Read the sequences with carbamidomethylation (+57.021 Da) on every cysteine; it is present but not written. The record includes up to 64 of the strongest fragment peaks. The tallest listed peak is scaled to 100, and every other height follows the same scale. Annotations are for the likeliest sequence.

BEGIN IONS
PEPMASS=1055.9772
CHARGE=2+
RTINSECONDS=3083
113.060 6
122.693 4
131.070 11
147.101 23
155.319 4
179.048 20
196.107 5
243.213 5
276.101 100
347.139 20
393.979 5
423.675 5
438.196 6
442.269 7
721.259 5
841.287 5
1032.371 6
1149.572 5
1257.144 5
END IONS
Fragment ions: y1 = 179.048; y2 = 276.101; y3 = 347.139; b6 = 721.259
Ranking:
  ELSM[Oxidation]DEFWALNVEAIAPC: 60%
  other: 40%
Neutral mass: 2109.940 Da

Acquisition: Cleavage enzyme: trypsin. The mass spectrometer used was Q Exactive HF, with HCD as the fragmentation method.